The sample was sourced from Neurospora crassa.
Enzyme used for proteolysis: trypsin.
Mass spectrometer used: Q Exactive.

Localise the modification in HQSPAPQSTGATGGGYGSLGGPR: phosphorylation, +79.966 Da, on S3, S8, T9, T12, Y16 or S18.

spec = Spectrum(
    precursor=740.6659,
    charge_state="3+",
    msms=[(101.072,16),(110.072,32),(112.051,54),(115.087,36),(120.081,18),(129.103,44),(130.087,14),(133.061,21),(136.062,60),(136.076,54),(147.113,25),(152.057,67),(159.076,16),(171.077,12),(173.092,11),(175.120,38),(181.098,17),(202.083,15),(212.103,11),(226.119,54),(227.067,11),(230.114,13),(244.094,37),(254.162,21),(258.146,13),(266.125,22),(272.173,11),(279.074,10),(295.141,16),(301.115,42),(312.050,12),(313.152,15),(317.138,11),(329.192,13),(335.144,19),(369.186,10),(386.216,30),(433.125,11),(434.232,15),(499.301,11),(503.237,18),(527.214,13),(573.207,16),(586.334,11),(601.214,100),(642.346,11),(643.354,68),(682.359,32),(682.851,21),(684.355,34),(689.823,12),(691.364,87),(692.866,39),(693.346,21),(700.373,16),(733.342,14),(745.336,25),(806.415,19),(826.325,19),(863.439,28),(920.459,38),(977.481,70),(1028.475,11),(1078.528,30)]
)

Evidence: b5^2 at 301.115, b5 at 601.214 and b7 at 826.325. Fits S3. Does not fit S8. Putting the modification on S3 matches b5^2 at 301.115, b5 at 601.214 and b7 at 826.325; putting it on T9 does not. It is S3, and not T12, that fits b5^2 at 301.115, b5 at 601.214 and y12 at 1078.528. S3 is the modified position, so the peptide reads HQS(ph)PAPQSTGATGGGYGSLGGPR.

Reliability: 99%
Peak assignments:
175.120  y1 +R
272.173  y2 +P
329.192  y3 +G
386.216  y4 +G
499.301  y5 +L
586.334  y6 +S
643.354  y7 +G
806.415  y8 +Y
863.439  y9 +G
920.459  y10 +G
977.481  y11 +G
1078.528  y12 +T
266.125  b2 +HQ
433.125  b3 +S(ph)
601.214  b5 +PA
301.115  b5^2
826.325  b7 +PQ
254.162  y2-18
369.186  y4-17
335.144  b3-98
503.237  b5-98
527.214  b10-18^2
159.076  int. TG
173.092  int. AT
212.103  int. GGP
226.119  int. PQ
230.114  int. TGA
258.146  int. GSL
295.141  int. PQS-18
313.152  int. PQS
101.072  immonium Q
110.072  immonium H
136.076  immonium Y